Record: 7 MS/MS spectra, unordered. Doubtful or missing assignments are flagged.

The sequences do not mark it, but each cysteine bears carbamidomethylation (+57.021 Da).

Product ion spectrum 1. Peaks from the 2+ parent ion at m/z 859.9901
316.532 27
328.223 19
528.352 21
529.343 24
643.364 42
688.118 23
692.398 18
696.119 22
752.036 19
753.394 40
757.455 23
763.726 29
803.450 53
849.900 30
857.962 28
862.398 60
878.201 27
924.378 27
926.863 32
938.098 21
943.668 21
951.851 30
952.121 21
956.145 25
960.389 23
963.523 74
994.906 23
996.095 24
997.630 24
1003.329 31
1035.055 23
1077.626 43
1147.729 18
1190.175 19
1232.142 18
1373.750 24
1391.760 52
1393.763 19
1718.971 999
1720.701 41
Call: IK[+86.0368]SIDLPIQSSLYR
Reliability: 40%
Matched peaks:
316.532 27 none
328.223 19 b2
528.352 21 none
529.343 24 none
643.364 42 b5
688.118 23 none
692.398 18 none
696.119 22 none
752.036 19 none
753.394 40 y6
757.455 23 none
763.726 29 none
803.450 53 y13^2+
849.900 30 none
857.962 28 none
862.398 60 none
878.201 27 none
924.378 27 none
926.863 32 none
938.098 21 none
943.668 21 none
951.851 30 none
952.121 21 none
956.145 25 none
960.389 23 none
963.523 74 y8
994.906 23 none
996.095 24 none
997.630 24 none
1003.329 31 none
1035.055 23 none
1077.626 43 b9-17
1147.729 18 none
1190.175 19 none
1232.142 18 none
1373.750 24 y12-18
1391.760 52 y12
1393.763 19 none
1718.971 999 precursor
1720.701 41 none

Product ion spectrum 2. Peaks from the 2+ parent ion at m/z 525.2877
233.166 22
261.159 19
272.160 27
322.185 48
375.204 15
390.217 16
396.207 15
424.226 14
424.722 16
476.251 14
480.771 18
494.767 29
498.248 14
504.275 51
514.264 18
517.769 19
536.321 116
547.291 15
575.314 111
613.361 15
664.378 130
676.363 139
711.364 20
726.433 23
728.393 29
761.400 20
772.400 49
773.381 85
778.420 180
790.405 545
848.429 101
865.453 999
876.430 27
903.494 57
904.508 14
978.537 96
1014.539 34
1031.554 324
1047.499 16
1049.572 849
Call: ALSNQK[+86.0368]FR
Reliability: 90%
Modifications: hydroxyisobutyrylation on K6; Bond coverage: 6 of 7
Matched peaks:
233.166 22 none
261.159 19 none
272.160 27 b3
322.185 48 y2
375.204 15 none
390.217 16 none
396.207 15 none
424.226 14 y6-18^2+
424.722 16 y6-17^2+
476.251 14 none
480.771 18 y7-18^2+
494.767 29 none
498.248 14 none
504.275 51 none
514.264 18 b5
517.769 19 none
536.321 116 y3
547.291 15 none
575.314 111 none
613.361 15 none
664.378 130 y4
676.363 139 none
711.364 20 b6-17
726.433 23 none
728.393 29 b6
761.400 20 y5-17
772.400 49 none
773.381 85 none
778.420 180 y5
790.405 545 none
848.429 101 y6-17
865.453 999 y6
876.430 27 none
903.494 57 none
904.508 14 none
978.537 96 y7
1014.539 34 none
1031.554 324 none
1047.499 16 none
1049.572 849 precursor

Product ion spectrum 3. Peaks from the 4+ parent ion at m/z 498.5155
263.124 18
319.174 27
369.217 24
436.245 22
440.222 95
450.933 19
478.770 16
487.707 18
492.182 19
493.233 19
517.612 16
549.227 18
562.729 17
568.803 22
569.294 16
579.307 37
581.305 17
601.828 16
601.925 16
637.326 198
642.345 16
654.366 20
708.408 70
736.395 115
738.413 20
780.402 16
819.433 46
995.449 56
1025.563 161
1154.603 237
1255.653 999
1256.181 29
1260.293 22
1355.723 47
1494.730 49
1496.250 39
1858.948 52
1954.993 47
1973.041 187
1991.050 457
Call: IHGDK[+86.0368]VTEALRPFHER
Reliability: 40%
Matched peaks:
263.124 18 none
319.174 27 b5^2+
369.217 24 none
436.245 22 b11^3+
440.222 95 none
450.933 19 none
478.770 16 none
487.707 18 none
492.182 19 none
493.233 19 none
517.612 16 b13^3+
549.227 18 none
562.729 17 none
568.803 22 y9-18^2+
569.294 16 y9-17^2+
579.307 37 none
581.305 17 none
601.828 16 none
601.925 16 none
637.326 198 b5
642.345 16 none
654.366 20 none
708.408 70 none
736.395 115 b6
738.413 20 none
780.402 16 none
819.433 46 b7-18
995.449 56 none
1025.563 161 y8
1154.603 237 y9
1255.653 999 y10
1256.181 29 none
1260.293 22 none
1355.723 47 none
1494.730 49 none
1496.250 39 none
1858.948 52 none
1954.993 47 none
1973.041 187 none
1991.050 457 precursor

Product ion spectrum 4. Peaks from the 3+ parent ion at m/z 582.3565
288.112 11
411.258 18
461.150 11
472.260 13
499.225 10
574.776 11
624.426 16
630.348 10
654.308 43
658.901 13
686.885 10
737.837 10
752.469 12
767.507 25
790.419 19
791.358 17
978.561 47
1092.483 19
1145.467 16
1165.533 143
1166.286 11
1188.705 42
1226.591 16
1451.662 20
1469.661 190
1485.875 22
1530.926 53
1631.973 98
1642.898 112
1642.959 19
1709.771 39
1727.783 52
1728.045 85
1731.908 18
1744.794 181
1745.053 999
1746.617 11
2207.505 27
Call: ITK[+86.0368]KPIPEEHLILK
Reliability: 40%
Matched peaks:
288.112 11 none
411.258 18 b3-18
461.150 11 none
472.260 13 none
499.225 10 none
574.776 11 none
624.426 16 none
630.348 10 b10^2+
654.308 43 none
658.901 13 y11^2+
686.885 10 b11^2+
737.837 10 none
752.469 12 y6
767.507 25 b6
790.419 19 none
791.358 17 none
978.561 47 y8
1092.483 19 none
1145.467 16 none
1165.533 143 none
1166.286 11 none
1188.705 42 y10
1226.591 16 none
1451.662 20 none
1469.661 190 none
1485.875 22 b12
1530.926 53 y12
1631.973 98 y13
1642.898 112 none
1642.959 19 none
1709.771 39 none
1727.783 52 none
1728.045 85 none
1731.908 18 none
1744.794 181 none
1745.053 999 precursor
1746.617 11 none
2207.505 27 none

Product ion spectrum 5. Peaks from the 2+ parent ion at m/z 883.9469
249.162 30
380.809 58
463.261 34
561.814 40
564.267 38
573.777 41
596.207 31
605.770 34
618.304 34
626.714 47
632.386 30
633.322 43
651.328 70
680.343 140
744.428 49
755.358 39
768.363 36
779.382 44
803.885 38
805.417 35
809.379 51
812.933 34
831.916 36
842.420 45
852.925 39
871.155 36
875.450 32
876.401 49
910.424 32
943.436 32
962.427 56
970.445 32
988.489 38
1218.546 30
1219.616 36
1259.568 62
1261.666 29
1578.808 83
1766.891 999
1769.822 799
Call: TSK[+86.0368]FTQEDEQLVQK
Reliability: 35%
Matched peaks:
249.162 30 none
380.809 58 none
463.261 34 none
561.814 40 none
564.267 38 none
573.777 41 none
596.207 31 none
605.770 34 none
618.304 34 none
626.714 47 none
632.386 30 none
633.322 43 b5-18
651.328 70 b5
680.343 140 none
744.428 49 y6
755.358 39 none
768.363 36 none
779.382 44 b6
803.885 38 none
805.417 35 none
809.379 51 none
812.933 34 none
831.916 36 none
842.420 45 y7-17
852.925 39 none
871.155 36 none
875.450 32 none
876.401 49 none
910.424 32 none
943.436 32 none
962.427 56 none
970.445 32 none
988.489 38 y8
1218.546 30 none
1219.616 36 none
1259.568 62 none
1261.666 29 none
1578.808 83 y12
1766.891 999 none
1769.822 799 none

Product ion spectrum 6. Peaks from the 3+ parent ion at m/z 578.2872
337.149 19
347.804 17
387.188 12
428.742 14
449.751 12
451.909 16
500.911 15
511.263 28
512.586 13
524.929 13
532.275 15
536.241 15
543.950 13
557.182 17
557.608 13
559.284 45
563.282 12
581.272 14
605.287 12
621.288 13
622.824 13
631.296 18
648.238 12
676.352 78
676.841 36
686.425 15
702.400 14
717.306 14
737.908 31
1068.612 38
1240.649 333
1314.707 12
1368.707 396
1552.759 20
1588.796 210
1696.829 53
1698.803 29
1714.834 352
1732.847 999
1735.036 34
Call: no reliable match

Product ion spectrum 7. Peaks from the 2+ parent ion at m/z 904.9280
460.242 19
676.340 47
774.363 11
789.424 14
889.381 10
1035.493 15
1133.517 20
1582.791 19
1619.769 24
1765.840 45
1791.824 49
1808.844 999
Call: DLEAMK[+86.0368]NFFMVSYK
Reliability: 35%
Matched peaks:
460.242 19 none
676.340 47 none
774.363 11 b6
789.424 14 none
889.381 10 none
1035.493 15 b8
1133.517 20 none
1582.791 19 none
1619.769 24 none
1765.840 45 none
1791.824 49 none
1808.844 999 none

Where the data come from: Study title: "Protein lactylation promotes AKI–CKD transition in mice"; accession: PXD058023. Species of origin: Mus musculus. Protein digestion was performed with trypsin. Tandem mass spectra were obtained on timsTOF Pro. Fragment m/z values are singly charged equivalents where a charge could be assigned, and as recorded otherwise.